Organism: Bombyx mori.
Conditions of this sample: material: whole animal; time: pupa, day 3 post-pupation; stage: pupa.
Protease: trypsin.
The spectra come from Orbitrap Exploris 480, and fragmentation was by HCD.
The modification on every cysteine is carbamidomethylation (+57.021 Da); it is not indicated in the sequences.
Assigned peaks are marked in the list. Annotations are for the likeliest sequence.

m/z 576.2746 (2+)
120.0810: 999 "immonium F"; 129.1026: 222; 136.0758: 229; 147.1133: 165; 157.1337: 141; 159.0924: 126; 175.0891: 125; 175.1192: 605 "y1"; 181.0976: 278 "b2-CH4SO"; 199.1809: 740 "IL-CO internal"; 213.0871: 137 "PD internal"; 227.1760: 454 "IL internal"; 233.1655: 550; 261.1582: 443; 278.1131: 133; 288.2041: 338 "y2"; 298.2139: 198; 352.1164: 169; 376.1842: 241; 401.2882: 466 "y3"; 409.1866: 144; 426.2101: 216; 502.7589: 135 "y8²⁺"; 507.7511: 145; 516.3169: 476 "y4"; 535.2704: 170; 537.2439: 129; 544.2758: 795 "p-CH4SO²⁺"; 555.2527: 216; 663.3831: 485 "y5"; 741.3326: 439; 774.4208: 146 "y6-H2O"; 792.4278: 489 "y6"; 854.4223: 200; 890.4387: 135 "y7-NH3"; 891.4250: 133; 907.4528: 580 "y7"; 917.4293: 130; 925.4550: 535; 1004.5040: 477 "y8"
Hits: {"M[Oxidation]PDEFDILR": 0.99}
Modifications: oxidation on M1; Calculated mass: 1150.5329 Da; Precursor mass error: +1.6 ppm; Intensity explained: 60%; Cleavages seen: 8 of 8; Source protein: Uncharacterized protein (692619, A0A8R2M5A9); Precursor neutral mass: 1150.535 Da; Order taken from the database: none